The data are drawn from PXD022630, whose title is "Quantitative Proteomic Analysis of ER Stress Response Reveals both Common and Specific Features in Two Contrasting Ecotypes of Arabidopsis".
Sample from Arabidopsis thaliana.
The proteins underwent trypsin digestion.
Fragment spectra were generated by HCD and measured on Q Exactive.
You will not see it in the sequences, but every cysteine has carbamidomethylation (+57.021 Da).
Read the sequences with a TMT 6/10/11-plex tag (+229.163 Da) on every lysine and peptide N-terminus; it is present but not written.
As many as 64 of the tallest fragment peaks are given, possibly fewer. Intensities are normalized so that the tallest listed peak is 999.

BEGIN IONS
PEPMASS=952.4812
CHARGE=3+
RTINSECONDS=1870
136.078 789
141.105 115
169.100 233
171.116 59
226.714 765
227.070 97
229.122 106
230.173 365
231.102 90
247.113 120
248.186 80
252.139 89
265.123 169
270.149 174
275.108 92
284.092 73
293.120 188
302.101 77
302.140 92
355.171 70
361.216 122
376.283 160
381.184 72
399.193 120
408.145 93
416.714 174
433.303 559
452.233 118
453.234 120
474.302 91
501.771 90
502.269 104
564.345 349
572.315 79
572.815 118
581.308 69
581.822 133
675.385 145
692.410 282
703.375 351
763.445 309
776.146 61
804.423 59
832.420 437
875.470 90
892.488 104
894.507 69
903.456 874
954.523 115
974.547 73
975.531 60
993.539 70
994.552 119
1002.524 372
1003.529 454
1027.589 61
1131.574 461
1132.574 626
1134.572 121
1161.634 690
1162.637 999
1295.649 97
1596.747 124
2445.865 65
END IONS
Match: MLNDEAVEYEDGVPATEAQMGK, 99%
Modifications: only the fixed ones | Formula: C116[13C]8H197N27[15N]2O43S2 | Calculated mass: 2854.3771 Da | Precursor error: +15.6 ppm | Intensity explained: 71% | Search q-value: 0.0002 | Measured neutral mass: 2854.422 Da
Annotated peaks: immonium Y 136.078; int. PA-CO 141.105; int. PA 169.100; int. AV 171.116; int. VE 229.122; intact tag 230.173; int. TE 231.102; int. PAT-H2O 252.139; int. EY-CO 265.123; int. PAT 270.149; int. EY-H2O 275.108; int. EDG-H2O 284.092; int. EY 293.120; int. EDG 302.101; int. ATE 302.140; b1 361.216; y1 376.283; int. PATE 399.193; int. YED 408.145; y2 433.303; b2 474.302; y3 564.345; y9-H2O++ 572.315; y4-NH3 675.385; y4 692.410; b4 703.375; y5 763.445; a5 804.423; b5 832.420; y6-NH3 875.470; y6 892.488; b6 903.456; y7-H2O 975.531; y7 993.539; b7 1002.524; b7 iso1 1003.529; b8 1131.574; b8 iso1 1132.574; y9 1161.634